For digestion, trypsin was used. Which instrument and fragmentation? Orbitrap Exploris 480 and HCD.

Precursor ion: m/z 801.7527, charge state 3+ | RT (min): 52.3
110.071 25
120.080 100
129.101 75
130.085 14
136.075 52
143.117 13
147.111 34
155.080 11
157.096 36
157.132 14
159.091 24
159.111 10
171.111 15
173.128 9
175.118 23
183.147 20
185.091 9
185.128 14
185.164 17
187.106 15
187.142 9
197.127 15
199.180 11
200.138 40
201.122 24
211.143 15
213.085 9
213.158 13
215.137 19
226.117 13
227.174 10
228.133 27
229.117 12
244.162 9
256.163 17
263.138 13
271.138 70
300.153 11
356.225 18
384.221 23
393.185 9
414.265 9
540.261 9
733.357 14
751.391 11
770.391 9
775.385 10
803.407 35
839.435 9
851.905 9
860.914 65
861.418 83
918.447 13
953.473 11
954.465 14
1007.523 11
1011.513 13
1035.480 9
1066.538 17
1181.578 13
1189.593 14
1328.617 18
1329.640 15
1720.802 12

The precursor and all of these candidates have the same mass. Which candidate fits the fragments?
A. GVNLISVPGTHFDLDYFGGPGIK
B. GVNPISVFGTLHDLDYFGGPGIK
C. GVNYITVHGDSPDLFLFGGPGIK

Answer: A
Counting the matched b and y ions gives 12 for A, 8 for B and 5 for C.

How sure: 0.99
Peak assignments: {"immonium F": 120.080, "y(16) 2+ M+1": 861.418, "a(2)": 129.101, "b(3)": 271.138, "y(16) 2+": 860.914, "immonium Y": 136.075, "internal NL-CO": 200.138, "b(2)": 157.096, "y(1)": 147.111, "internal NL": 228.133, "immonium H": 110.071, "internal IS": 201.122, "b(4)": 384.221, "y(12)": 1328.617, "a(4)": 356.225, "y(10)": 1066.538, "internal SV": 187.106, "internal VP": 197.127, "internal GI": 171.111, "y(1)-NH3": 130.085, "y(13) 2+": 733.357, "y(11)": 1181.578, "internal GI-CO": 143.117, "internal DL": 229.117, "y(16)": 1720.802, "y(9)": 953.473, "internal PG": 155.080, "internal LI-CO": 199.180, "y(3) 2+": 159.111, "internal LI": 227.174, "y(4)": 414.265, "y(16)-H2O 2+": 851.905, "b(20)-NH3 2+": 1035.480, "internal IS-CO": 173.128, "internal PGTH": 393.185}